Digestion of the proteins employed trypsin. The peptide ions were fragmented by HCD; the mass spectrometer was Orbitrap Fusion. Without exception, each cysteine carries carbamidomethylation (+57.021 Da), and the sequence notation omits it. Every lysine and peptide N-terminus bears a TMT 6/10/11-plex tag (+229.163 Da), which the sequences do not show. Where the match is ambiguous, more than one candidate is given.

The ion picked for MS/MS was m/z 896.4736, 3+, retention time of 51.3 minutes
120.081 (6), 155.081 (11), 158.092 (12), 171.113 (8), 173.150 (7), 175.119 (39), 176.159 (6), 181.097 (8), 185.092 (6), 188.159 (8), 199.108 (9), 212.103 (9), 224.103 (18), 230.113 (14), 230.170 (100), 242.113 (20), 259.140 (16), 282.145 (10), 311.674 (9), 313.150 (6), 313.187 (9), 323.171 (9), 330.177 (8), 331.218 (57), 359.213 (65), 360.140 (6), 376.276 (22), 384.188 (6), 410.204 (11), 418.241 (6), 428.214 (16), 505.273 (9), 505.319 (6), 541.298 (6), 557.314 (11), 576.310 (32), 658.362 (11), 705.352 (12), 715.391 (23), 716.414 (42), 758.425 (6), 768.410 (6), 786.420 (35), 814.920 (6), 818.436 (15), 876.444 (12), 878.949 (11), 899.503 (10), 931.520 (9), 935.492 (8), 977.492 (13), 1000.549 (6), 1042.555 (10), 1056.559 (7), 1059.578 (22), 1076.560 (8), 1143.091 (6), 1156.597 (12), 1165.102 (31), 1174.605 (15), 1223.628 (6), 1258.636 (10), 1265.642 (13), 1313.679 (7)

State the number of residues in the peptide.
Residues: 22.

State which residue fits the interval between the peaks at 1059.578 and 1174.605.
The gap is 115.027, which matches aspartate (D), residue mass 115.027.

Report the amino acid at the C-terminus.
It is arginine (R).

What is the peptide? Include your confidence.
1. EPTTQITEEVRDQLLEASAATR 0.99

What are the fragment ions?
175.119 [y1] | 418.241 [y4] | 505.273 [y5] | 576.310 [y6] | 705.352 [y7] | 818.436 [y8] | 931.520 [y9] | 1059.578 [y10] | 1174.605 [y11] | 715.391 [y13^2] | 1165.102 [y21^2] | 359.213 [b1] | 557.314 [b3] | 658.362 [b4] | 786.420 [b5] | 899.503 [b6] | 1000.549 [b7] | 1258.636 [b9] | 814.920 [b12^2] | 878.949 [b13^2] | 935.492 [b14^2] | 1056.559 [b16^2] | 158.092 [y1-17] | 259.140 [y2-17] | 330.177 [y3-17] | 1042.555 [y10-17] | 1156.597 [y11-18] | 1313.679 [y12-17] | 768.410 [b5-18] | 331.218 [a1] | 758.425 [a5] | 171.113 [int PT-28] | 181.097 [int PT-18] | 199.108 [int PT] | 212.103 [int TQ-18] | 230.113 [int TQ] | 360.140 [int TEE] | 428.214 [int PTTQ] | 541.298 [int PTTQI] | 230.170 [intact tag]